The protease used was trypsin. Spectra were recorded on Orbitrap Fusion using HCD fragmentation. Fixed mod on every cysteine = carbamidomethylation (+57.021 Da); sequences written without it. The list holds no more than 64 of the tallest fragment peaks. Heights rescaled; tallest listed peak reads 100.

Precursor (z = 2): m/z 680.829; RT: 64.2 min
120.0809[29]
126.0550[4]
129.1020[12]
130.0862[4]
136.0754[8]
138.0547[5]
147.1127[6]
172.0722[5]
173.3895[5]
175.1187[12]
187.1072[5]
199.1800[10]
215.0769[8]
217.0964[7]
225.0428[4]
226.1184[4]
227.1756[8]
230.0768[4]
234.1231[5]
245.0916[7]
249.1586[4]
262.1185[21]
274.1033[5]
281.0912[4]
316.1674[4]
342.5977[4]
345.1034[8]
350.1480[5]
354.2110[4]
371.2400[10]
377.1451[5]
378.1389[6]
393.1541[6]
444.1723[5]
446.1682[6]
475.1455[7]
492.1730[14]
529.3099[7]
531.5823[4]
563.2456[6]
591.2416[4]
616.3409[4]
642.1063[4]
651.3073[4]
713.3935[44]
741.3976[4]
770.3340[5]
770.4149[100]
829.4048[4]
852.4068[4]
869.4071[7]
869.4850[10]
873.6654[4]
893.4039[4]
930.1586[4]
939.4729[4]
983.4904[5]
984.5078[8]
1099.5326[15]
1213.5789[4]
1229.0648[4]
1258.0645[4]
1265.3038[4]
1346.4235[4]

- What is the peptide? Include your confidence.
  FNS[Formyl]DVGPSGTPVR
Confidence in the match: fairly high
Lower-ranked matches: none found

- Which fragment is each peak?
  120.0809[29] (imm F)
126.0550[4] (none)
129.1020[12] (none)
130.0862[4] (none)
136.0754[8] (none)
138.0547[5] (none)
147.1127[6] (none)
172.0722[5] (none)
173.3895[5] (none)
175.1187[12] (y1)
187.1072[5] (none)
199.1800[10] (none)
215.0769[8] (none)
217.0964[7] (none)
225.0428[4] (none)
226.1184[4] (none)
227.1756[8] (none)
230.0768[4] (int NS[Formyl])
234.1231[5] (a2)
245.0916[7] (b2-NH3)
249.1586[4] (none)
262.1185[21] (b2)
274.1033[5] (none)
281.0912[4] (none)
316.1674[4] (none)
342.5977[4] (none)
345.1034[8] (int NS[Formyl]D)
350.1480[5] (none)
354.2110[4] (y3-NH3)
371.2400[10] (y3)
377.1451[5] (b3)
378.1389[6] (none)
393.1541[6] (none)
444.1723[5] (int NS[Formyl]DV)
446.1682[6] (none)
475.1455[7] (b4-NH3)
492.1730[14] (b4)
529.3099[7] (y5)
531.5823[4] (none)
563.2456[6] (a5)
591.2416[4] (b5)
616.3409[4] (y6)
642.1063[4] (none)
651.3073[4] (none)
713.3935[44] (y7)
741.3976[4] (none)
770.3340[5] (none)
770.4149[100] (y8)
829.4048[4] (none)
852.4068[4] (none)
869.4071[7] (none)
869.4850[10] (y9)
873.6654[4] (none)
893.4039[4] (none)
930.1586[4] (none)
939.4729[4] (none)
983.4904[5] (none)
984.5078[8] (y10)
1099.5326[15] (y11)
1213.5789[4] (y12)
1229.0648[4] (none)
1258.0645[4] (none)
1265.3038[4] (none)
1346.4235[4] (none)

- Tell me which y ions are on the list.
  y1, y3, y5, y6, y7, y8, y9, y10, y11 and y12.